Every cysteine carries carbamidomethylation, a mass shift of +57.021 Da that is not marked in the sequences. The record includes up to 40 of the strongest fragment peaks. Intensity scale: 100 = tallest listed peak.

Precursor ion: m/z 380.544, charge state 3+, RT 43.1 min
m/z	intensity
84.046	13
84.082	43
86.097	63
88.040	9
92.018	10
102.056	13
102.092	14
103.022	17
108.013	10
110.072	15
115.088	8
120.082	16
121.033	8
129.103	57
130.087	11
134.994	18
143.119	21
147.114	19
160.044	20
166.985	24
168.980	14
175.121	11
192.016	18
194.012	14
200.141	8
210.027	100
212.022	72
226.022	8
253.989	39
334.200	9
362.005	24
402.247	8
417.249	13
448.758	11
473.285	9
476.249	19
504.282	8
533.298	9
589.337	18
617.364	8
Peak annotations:
84.082,immonium K-NH3
86.097,immonium L/I
88.040,a1
110.072,immonium H
129.103,y1-H2O
130.087,y1-NH3
147.114,y1
200.141,y2-H2O
334.200,y7²⁺
417.249,y5
448.758,y10²⁺
504.282,y11-NH3²⁺
Match: DKASAHLAAGAK
Match confidence: very likely
Formula: C48H82N16O16 | Calculated mass: 1138.6095 Da | Share of listed intensity explained: 32% | Residues whose order the peaks leave open: D1-K2, A3-A5, H6-L7, A8-A11

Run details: Enzyme used for proteolysis: trypsin. Instrument: Q Exactive.